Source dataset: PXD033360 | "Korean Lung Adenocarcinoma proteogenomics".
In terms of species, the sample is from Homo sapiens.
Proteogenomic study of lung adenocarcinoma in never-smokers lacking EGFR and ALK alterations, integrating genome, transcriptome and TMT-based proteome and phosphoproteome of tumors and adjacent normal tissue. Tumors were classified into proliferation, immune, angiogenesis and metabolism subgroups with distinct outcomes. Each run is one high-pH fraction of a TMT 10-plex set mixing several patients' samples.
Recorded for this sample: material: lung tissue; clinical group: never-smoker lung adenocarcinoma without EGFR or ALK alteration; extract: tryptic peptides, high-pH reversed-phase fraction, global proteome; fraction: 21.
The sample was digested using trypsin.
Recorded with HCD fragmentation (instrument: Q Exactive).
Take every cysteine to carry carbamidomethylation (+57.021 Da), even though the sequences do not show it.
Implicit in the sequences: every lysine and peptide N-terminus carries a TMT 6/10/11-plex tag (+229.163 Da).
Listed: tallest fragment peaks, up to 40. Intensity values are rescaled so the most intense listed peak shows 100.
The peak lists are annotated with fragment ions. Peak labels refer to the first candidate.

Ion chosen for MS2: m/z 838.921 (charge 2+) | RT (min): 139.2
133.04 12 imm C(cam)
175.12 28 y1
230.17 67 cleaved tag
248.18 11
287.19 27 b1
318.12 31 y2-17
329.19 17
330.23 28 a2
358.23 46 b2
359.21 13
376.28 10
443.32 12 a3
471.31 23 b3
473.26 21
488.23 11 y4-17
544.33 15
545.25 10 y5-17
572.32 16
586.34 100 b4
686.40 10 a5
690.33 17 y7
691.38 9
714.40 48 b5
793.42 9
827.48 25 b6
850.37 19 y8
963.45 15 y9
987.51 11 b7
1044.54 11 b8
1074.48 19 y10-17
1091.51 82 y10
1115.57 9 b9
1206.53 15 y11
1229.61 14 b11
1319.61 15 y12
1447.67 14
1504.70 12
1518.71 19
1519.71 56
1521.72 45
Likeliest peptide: GALDQLCGAGGLCR - very strong, 99%
Mods: only the fixed ones
Chemical formula: C65[13C]4H118N21[15N]O22S2
Species: Homo sapiens